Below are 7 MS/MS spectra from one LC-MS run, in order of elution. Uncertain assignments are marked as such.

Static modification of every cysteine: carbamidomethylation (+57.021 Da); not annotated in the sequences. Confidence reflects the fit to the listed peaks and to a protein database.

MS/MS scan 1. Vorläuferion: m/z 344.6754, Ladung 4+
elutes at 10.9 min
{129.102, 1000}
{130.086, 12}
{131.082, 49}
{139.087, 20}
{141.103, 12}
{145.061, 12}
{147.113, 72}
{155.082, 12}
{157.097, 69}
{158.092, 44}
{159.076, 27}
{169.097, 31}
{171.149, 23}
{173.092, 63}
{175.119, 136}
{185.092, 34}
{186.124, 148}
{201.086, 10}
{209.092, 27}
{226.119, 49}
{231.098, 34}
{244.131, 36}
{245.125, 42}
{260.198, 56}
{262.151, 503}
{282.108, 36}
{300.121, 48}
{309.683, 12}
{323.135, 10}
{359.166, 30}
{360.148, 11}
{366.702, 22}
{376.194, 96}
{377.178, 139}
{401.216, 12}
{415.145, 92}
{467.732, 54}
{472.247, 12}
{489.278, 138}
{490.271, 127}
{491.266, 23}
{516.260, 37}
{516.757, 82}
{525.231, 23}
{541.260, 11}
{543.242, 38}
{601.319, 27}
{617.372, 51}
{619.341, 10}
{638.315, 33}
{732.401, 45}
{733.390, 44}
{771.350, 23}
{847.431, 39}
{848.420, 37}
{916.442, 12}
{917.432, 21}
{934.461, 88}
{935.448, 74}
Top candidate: ASGKPSDDKLN[Deamidated]SR
Chance of being right: 0.35
Next best: ASGKPSDDKLNSR picked at isotope +1 (confidence 0.05); other (confidence 0.60)
Precursor neutral mass: 1374.672 Da
Peak assignments (top candidate):
{129.102, 1000} <?>
{130.086, 12} <?>
{131.082, 49} <a2>
{139.087, 20} <?>
{141.103, 12} <?>
{145.061, 12} <?>
{147.113, 72} <?>
{155.082, 12} <?>
{157.097, 69} <?>
{158.092, 44} <y1-NH3>
{159.076, 27} <b2>
{169.097, 31} <?>
{171.149, 23} <?>
{173.092, 63} <?>
{175.119, 136} <y1>
{185.092, 34} <?>
{186.124, 148} <?>
{201.086, 10} <?>
{209.092, 27} <?>
{226.119, 49} <?>
{231.098, 34} <?>
{244.131, 36} <?>
{245.125, 42} <y2-NH3>
{260.198, 56} <?>
{262.151, 503} <y2>
{282.108, 36} <int PSD-H2O>
{300.121, 48} <int PSD>
{309.683, 12} <y5^2>
{323.135, 10} <?>
{359.166, 30} <y3-H2O>
{360.148, 11} <y3-NH3>
{366.702, 22} <?>
{376.194, 96} <?>
{377.178, 139} <y3>
{401.216, 12} <?>
{415.145, 92} <int PSDD>
{467.732, 54} <?>
{472.247, 12} <y4-H2O>
{489.278, 138} <?>
{490.271, 127} <y4>
{491.266, 23} <?>
{516.260, 37} <?>
{516.757, 82} <y9^2>
{525.231, 23} <?>
{541.260, 11} <?>
{543.242, 38} <int PSDDK>
{601.319, 27} <y5-NH3>
{617.372, 51} <?>
{619.341, 10} <?>
{638.315, 33} <?>
{732.401, 45} <?>
{733.390, 44} <y6>
{771.350, 23} <?>
{847.431, 39} <?>
{848.420, 37} <y7>
{916.442, 12} <?>
{917.432, 21} <y8-H2O>
{934.461, 88} <?>
{935.448, 74} <y8>

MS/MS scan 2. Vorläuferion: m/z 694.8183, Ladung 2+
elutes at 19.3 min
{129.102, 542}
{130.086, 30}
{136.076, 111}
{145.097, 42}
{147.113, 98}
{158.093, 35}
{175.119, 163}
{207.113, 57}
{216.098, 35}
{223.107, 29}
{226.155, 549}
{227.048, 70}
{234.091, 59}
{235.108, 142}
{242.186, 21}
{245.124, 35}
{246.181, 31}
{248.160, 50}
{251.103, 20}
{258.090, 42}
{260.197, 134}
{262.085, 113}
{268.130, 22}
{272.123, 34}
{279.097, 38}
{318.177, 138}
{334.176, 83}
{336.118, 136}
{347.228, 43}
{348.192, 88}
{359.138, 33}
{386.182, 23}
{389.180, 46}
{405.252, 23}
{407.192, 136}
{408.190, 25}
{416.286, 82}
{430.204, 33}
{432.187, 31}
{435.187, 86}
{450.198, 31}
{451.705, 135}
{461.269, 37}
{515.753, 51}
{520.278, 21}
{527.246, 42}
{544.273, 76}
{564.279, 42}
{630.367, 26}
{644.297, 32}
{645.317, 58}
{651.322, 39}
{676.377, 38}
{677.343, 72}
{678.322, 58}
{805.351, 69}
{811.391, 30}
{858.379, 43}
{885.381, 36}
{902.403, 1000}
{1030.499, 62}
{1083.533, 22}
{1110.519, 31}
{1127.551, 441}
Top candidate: TCPKPCTPEE[Methyl]R
Chance of being right: 0.85
Next best: other (confidence 0.15)
Modified residues: methylation on E10
Cleavages seen: 9 of 10
Taxon: Mus musculus
Precursor neutral mass: 1387.622 Da
Peak assignments:
{129.102, 542} <?>
{130.086, 30} <?>
{136.076, 111} <?>
{145.097, 42} <?>
{147.113, 98} <?>
{158.093, 35} <y1-NH3>
{175.119, 163} <y1>
{207.113, 57} <?>
{216.098, 35} <?>
{223.107, 29} <?>
{226.155, 549} <int PK>
{227.048, 70} <?>
{234.091, 59} <a2>
{235.108, 142} <?>
{242.186, 21} <?>
{245.124, 35} <?>
{246.181, 31} <?>
{248.160, 50} <?>
{251.103, 20} <?>
{258.090, 42} <int CP>
{260.197, 134} <?>
{262.085, 113} <b2>
{268.130, 22} <?>
{272.123, 34} <?>
{279.097, 38} <?>
{318.177, 138} <y2>
{334.176, 83} <?>
{336.118, 136} <?>
{347.228, 43} <?>
{348.192, 88} <?>
{359.138, 33} <b3>
{386.182, 23} <int CPK>
{389.180, 46} <?>
{405.252, 23} <?>
{407.192, 136} <?>
{408.190, 25} <?>
{416.286, 82} <?>
{430.204, 33} <?>
{432.187, 31} <?>
{435.187, 86} <?>
{450.198, 31} <?>
{451.705, 135} <y7^2>
{461.269, 37} <?>
{515.753, 51} <y8^2>
{520.278, 21} <?>
{527.246, 42} <y4-NH3>
{544.273, 76} <y4>
{564.279, 42} <y9^2>
{630.367, 26} <?>
{644.297, 32} <y10^2>
{645.317, 58} <y5>
{651.322, 39} <?>
{676.377, 38} <?>
{677.343, 72} <?>
{678.322, 58} <?>
{805.351, 69} <y6>
{811.391, 30} <?>
{858.379, 43} <?>
{885.381, 36} <y7-NH3>
{902.403, 1000} <y7>
{1030.499, 62} <y8>
{1083.533, 22} <?>
{1110.519, 31} <y9-NH3>
{1127.551, 441} <y9>

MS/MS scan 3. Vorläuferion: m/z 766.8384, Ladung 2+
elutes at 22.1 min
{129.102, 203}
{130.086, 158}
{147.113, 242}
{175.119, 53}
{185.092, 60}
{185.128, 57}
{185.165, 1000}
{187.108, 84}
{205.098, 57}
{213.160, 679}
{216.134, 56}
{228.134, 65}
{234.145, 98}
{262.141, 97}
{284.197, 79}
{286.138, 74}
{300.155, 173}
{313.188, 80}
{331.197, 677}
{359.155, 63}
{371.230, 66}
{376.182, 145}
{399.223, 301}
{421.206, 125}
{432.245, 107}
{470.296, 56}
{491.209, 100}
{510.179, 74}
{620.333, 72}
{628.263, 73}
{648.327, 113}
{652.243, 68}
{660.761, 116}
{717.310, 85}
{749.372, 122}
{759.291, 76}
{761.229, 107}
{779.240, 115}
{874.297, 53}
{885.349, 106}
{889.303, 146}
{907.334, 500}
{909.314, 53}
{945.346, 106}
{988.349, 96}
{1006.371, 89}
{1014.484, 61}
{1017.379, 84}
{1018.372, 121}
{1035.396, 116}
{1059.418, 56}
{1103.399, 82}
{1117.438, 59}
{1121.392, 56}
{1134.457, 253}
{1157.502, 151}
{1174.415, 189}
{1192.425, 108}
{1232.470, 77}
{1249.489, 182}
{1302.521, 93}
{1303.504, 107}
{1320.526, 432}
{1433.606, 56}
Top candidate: none found
Precursor neutral mass: 1531.662 Da

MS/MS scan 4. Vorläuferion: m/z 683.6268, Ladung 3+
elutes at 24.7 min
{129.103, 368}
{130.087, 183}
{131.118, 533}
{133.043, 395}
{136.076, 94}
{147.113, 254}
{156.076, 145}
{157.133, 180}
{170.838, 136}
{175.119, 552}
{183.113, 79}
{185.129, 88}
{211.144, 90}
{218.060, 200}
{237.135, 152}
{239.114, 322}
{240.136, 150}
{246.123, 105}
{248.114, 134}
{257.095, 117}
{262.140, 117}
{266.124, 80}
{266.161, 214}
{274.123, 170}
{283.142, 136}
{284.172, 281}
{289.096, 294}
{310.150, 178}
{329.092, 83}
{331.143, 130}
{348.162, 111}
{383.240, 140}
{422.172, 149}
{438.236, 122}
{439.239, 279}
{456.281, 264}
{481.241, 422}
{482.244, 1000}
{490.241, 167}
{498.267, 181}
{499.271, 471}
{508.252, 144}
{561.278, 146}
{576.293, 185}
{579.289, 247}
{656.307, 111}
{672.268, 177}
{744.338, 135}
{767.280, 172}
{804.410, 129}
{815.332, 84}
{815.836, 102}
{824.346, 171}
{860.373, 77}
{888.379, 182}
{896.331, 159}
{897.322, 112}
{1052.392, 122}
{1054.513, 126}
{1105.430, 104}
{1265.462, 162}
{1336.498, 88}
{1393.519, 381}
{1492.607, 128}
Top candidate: LCGACGNFDGDRNNDVHK
Chance of being right: 0.99
Next best: none in contention
Modified residues: only the fixed ones
Cleavages seen: 9 of 17
Taxon: Mus musculus
Precursor neutral mass: 2047.859 Da
Peptide ends: one end was not made by the enzyme
Peak assignments:
{129.103, 368} <y1-H2O>
{130.087, 183} <y1-NH3>
{131.118, 533} <?>
{133.043, 395} <immonium C(cam)>
{136.076, 94} <?>
{147.113, 254} <y1>
{156.076, 145} <?>
{157.133, 180} <?>
{170.838, 136} <?>
{175.119, 552} <?>
{183.113, 79} <?>
{185.129, 88} <?>
{211.144, 90} <?>
{218.060, 200} <?>
{237.135, 152} <?>
{239.114, 322} <?>
{240.136, 150} <?>
{246.123, 105} <?>
{248.114, 134} <?>
{257.095, 117} <?>
{262.140, 117} <?>
{266.124, 80} <?>
{266.161, 214} <y2-H2O>
{274.123, 170} <b2>
{283.142, 136} <?>
{284.172, 281} <y2>
{289.096, 294} <int CGA>
{310.150, 178} <?>
{329.092, 83} <?>
{331.143, 130} <b3>
{348.162, 111} <?>
{383.240, 140} <y3>
{422.172, 149} <?>
{438.236, 122} <?>
{439.239, 279} <?>
{456.281, 264} <?>
{481.241, 422} <y4-NH3>
{482.244, 1000} <?>
{490.241, 167} <y8-H2O^2>
{498.267, 181} <y4>
{499.271, 471} <?>
{508.252, 144} <?>
{561.278, 146} <?>
{576.293, 185} <?>
{579.289, 247} <?>
{656.307, 111} <?>
{672.268, 177} <?>
{744.338, 135} <y13^2>
{767.280, 172} <?>
{804.410, 129} <?>
{815.332, 84} <?>
{815.836, 102} <y14-NH3^2>
{824.346, 171} <y14^2>
{860.373, 77} <?>
{888.379, 182} <y16^2>
{896.331, 159} <?>
{897.322, 112} <?>
{1052.392, 122} <b10>
{1054.513, 126} <?>
{1105.430, 104} <?>
{1265.462, 162} <?>
{1336.498, 88} <?>
{1393.519, 381} <?>
{1492.607, 128} <?>

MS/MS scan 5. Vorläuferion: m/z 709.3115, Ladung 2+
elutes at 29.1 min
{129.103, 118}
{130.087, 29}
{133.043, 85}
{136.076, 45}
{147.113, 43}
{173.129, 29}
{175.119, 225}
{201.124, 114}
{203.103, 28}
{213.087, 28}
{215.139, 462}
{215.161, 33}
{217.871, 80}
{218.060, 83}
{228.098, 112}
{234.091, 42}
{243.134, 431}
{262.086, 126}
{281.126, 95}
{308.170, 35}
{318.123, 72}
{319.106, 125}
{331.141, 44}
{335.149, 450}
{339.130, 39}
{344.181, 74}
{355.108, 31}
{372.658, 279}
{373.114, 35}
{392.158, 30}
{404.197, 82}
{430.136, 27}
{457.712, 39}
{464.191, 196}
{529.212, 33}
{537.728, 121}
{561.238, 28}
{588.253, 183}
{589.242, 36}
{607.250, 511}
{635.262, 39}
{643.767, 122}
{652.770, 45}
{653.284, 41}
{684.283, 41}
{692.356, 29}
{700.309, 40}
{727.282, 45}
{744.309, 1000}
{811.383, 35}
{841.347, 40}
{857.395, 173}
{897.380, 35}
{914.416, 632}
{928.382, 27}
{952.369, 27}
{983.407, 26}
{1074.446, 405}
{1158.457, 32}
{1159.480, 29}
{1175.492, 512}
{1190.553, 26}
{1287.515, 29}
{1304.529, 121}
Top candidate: IETCGIHE[Methyl]ECR
Chance of being right: 0.90
Next best: none in contention
Modified residues: methylation on E8
Cleavages seen: 10 of 10
Taxon: Mus musculus
Precursor neutral mass: 1416.608 Da
Peak assignments:
{129.103, 118} <?>
{130.087, 29} <?>
{133.043, 85} <immonium C(cam)>
{136.076, 45} <?>
{147.113, 43} <?>
{173.129, 29} <?>
{175.119, 225} <y1>
{201.124, 114} <?>
{203.103, 28} <?>
{213.087, 28} <?>
{215.139, 462} <a2>
{215.161, 33} <?>
{217.871, 80} <?>
{218.060, 83} <int CG>
{228.098, 112} <?>
{234.091, 42} <int TC-CO>
{243.134, 431} <b2>
{262.086, 126} <int TC>
{281.126, 95} <int HE[Methyl]>
{308.170, 35} <int GIH>
{318.123, 72} <y2-NH3>
{319.106, 125} <int TCG>
{331.141, 44} <int CGI>
{335.149, 450} <y2>
{339.130, 39} <?>
{344.181, 74} <b3>
{355.108, 31} <?>
{372.658, 279} <y5^2>
{373.114, 35} <?>
{392.158, 30} <?>
{404.197, 82} <?>
{430.136, 27} <?>
{457.712, 39} <y7^2>
{464.191, 196} <y3>
{529.212, 33} <y8-NH3^2>
{537.728, 121} <y8^2>
{561.238, 28} <b5>
{588.253, 183} <y9^2>
{589.242, 36} <y4-H2O>
{607.250, 511} <y4>
{635.262, 39} <?>
{643.767, 122} <y10-H2O^2>
{652.770, 45} <y10^2>
{653.284, 41} <?>
{684.283, 41} <?>
{692.356, 29} <?>
{700.309, 40} <precursor-H2O^2>
{727.282, 45} <y5-NH3>
{744.309, 1000} <y5>
{811.383, 35} <b7>
{841.347, 40} <?>
{857.395, 173} <y6>
{897.380, 35} <y7-NH3>
{914.416, 632} <y7>
{928.382, 27} <?>
{952.369, 27} <?>
{983.407, 26} <?>
{1074.446, 405} <y8>
{1158.457, 32} <y9-NH3>
{1159.480, 29} <?>
{1175.492, 512} <y9>
{1190.553, 26} <?>
{1287.515, 29} <y10-NH3>
{1304.529, 121} <y10>

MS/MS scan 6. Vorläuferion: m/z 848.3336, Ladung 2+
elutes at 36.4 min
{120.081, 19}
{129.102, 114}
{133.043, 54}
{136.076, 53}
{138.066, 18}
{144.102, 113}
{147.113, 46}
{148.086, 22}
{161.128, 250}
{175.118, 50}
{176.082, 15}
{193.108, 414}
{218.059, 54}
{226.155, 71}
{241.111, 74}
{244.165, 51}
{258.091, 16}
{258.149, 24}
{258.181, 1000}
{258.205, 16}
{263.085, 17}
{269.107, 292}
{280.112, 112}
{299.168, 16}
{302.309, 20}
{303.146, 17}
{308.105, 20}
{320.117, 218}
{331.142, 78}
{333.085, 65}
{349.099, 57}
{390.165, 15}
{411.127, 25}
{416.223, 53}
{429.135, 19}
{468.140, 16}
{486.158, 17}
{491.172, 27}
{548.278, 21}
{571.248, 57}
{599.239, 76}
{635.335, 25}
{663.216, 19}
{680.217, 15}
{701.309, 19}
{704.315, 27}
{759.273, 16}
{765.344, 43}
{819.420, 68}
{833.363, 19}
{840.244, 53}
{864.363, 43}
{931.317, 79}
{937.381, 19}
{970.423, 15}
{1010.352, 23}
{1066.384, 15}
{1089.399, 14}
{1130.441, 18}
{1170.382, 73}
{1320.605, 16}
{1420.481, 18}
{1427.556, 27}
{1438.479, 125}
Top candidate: none found
Precursor neutral mass: 1694.653 Da

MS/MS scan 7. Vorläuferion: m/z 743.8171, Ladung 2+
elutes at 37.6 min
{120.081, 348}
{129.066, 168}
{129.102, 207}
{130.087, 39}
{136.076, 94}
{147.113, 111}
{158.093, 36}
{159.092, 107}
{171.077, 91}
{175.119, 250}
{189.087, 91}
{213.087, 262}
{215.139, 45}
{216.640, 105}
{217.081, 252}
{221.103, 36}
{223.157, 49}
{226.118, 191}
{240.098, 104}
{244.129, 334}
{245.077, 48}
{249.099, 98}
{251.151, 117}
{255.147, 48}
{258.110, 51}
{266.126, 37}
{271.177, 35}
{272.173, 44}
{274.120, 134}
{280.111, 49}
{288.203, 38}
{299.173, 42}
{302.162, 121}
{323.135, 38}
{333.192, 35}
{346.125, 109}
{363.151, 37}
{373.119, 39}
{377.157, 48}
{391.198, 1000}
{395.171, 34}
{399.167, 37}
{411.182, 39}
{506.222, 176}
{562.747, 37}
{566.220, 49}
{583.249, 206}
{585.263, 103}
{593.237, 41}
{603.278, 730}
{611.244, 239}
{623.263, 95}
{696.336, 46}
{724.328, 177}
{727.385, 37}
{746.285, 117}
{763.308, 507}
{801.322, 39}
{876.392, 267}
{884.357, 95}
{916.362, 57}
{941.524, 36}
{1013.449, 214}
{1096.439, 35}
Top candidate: TDEQHLCPDFN[Ammonia-loss]K
Chance of being right: 0.75
Next best: other (confidence 0.25)
Precursor neutral mass: 1485.620 Da
Peak assignments:
{120.081, 348} <immonium F>
{129.066, 168} <?>
{129.102, 207} <y1-H2O>
{130.087, 39} <y1-NH3>
{136.076, 94} <?>
{147.113, 111} <y1>
{158.093, 36} <?>
{159.092, 107} <?>
{171.077, 91} <?>
{175.119, 250} <?>
{189.087, 91} <a2>
{213.087, 262} <int PD>
{215.139, 45} <?>
{216.640, 105} <?>
{217.081, 252} <b2>
{221.103, 36} <?>
{223.157, 49} <int HL-CO>
{226.118, 191} <y2-H2O>
{240.098, 104} <int EQ-H2O>
{244.129, 334} <y2>
{245.077, 48} <int DE>
{249.099, 98} <?>
{251.151, 117} <int HL>
{255.147, 48} <?>
{258.110, 51} <int EQ>
{266.126, 37} <int QH>
{271.177, 35} <?>
{272.173, 44} <?>
{274.120, 134} <int LC>
{280.111, 49} <?>
{288.203, 38} <?>
{299.173, 42} <?>
{302.162, 121} <?>
{323.135, 38} <?>
{333.192, 35} <?>
{346.125, 109} <b3>
{363.151, 37} <?>
{373.119, 39} <int CPD>
{377.157, 48} <?>
{391.198, 1000} <y3>
{395.171, 34} <?>
{399.167, 37} <?>
{411.182, 39} <int HLC>
{506.222, 176} <y4>
{562.747, 37} <y9-NH3^2>
{566.220, 49} <?>
{583.249, 206} <a5>
{585.263, 103} <y5-H2O>
{593.237, 41} <b5-H2O>
{603.278, 730} <y5>
{611.244, 239} <b5>
{623.263, 95} <?>
{696.336, 46} <a6>
{724.328, 177} <b6>
{727.385, 37} <?>
{746.285, 117} <y6-NH3>
{763.308, 507} <y6>
{801.322, 39} <?>
{876.392, 267} <y7>
{884.357, 95} <b7>
{916.362, 57} <?>
{941.524, 36} <?>
{1013.449, 214} <y8>
{1096.439, 35} <b9>

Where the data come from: Organism of origin: Mus musculus. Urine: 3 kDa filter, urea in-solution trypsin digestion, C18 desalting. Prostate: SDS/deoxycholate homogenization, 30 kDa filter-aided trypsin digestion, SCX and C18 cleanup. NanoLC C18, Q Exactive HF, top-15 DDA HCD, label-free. Conditions of this sample: material: prostate; treatment: untreated; time: 8 weeks. Enzyme used for proteolysis: trypsin. The data were collected using HCD fragmentation.